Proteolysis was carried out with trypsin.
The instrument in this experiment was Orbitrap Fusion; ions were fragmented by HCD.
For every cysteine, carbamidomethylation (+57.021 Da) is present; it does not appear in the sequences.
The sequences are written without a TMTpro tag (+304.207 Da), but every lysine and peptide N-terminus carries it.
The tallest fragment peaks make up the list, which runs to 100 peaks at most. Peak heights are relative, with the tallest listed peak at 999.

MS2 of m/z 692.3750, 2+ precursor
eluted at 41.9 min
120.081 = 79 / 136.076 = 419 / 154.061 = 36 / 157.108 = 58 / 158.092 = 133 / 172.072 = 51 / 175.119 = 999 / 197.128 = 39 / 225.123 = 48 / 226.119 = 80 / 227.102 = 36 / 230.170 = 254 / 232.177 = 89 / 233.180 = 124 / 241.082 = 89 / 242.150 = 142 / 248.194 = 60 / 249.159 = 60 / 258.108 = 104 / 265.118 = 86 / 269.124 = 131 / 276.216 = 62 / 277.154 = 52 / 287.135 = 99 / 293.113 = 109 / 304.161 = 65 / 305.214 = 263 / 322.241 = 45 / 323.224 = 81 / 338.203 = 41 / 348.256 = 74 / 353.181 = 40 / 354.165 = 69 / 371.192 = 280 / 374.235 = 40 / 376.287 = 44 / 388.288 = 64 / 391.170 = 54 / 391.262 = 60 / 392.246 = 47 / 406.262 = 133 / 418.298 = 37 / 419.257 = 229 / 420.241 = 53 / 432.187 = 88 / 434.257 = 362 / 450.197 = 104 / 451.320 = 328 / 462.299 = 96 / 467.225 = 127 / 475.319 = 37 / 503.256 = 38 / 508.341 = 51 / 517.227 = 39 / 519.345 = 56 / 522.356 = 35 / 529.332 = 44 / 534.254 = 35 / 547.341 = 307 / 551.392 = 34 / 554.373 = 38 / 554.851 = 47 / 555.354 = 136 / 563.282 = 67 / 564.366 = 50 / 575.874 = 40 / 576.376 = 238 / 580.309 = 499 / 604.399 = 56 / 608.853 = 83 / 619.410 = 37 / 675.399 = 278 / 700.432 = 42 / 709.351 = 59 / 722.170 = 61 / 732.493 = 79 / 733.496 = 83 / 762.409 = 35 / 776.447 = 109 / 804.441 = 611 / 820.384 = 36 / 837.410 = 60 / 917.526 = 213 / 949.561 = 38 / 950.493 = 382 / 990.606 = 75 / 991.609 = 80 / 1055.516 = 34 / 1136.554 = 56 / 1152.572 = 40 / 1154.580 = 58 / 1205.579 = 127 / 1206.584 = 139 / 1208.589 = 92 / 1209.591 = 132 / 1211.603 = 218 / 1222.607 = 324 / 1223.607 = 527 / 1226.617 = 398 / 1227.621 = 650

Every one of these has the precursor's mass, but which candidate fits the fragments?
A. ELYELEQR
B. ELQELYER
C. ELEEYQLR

B

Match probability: 99%
Identified fragments: imm Y at 136.076, y(1)-H2O at 157.108, y(1)-NH3 at 158.092, y(1) at 175.119, y(2)-NH3 at 287.135, y(2) at 304.161, tag ion at 305.214, internal LQE-H2O at 353.181, internal LQE at 371.192, a(1) at 406.262, b(1) at 434.257, y(3)-NH3 at 450.197, y(3) at 467.225, a(2) at 519.345, b(2)-H2O at 529.332, internal QELY at 534.254, b(2) at 547.341, y(4)-NH3 at 563.282, y(4) at 580.309, b(3) at 675.399, y(5) at 709.351, a(4) at 776.447, b(4) at 804.441, y(6)-NH3 at 820.384, y(6) at 837.410, b(5) at 917.526, y(7) at 950.493